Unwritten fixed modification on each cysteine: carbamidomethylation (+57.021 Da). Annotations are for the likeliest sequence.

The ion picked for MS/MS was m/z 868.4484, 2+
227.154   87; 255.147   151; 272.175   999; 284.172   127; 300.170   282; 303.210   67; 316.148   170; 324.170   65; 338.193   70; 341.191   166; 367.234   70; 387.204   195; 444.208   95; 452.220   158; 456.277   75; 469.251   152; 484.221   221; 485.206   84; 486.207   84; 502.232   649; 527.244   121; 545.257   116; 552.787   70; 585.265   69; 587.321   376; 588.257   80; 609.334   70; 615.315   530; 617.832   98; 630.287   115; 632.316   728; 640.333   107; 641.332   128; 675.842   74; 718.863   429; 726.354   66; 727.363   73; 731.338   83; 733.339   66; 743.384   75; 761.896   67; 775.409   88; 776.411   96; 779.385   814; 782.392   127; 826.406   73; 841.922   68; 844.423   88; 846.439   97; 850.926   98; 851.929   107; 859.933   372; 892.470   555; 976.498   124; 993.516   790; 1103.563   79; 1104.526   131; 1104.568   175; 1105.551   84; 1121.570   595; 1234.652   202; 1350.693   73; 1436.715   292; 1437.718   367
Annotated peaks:
284.17 y2 +HK
341.19 y3 +G
469.25 y4 +Q
632.32 y5 +Y
779.39 y6 +F
892.47 y7 +I
993.52 y8 +T
1121.57 y9 +Q
1234.65 y10 +I
617.83 y10++
1436.72 y12 +SD
718.86 y12++
775.41 y13++ +I
300.17 b2 +WI
387.20 b3 +S
502.23 b4 +D
615.32 b5 +I
743.38 b6 +Q
844.42 b7 +T
1104.57 b9 +IF
324.17 y3-NH3
452.22 y4-NH3
976.50 y8-NH3
1103.56 y9-H2O
552.79 y9-NH3++
484.22 b4-H2O
726.35 b6-NH3
826.41 b7-H2O
272.18 a2
587.32 a5
859.93 prec-NH3++
444.21 internal SDIQ
486.21 internal YQGH
1437.72 y12 isotope
Best match: WISDIQTIFYQGHK, probability 0.99
Formula: C82H118N20O22
Theoretical neutral mass: 1734.8730 Da
Precursor error: +5.3 ppm
Matched intensity: 78%
Bond coverage: 12 of 13

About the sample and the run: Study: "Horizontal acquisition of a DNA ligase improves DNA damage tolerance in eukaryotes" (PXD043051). The sample originates from Adineta vaga. Experimental condition: material: whole animal soluble protein extract. The digest was prepared with trypsin. The data come from timsTOF Pro.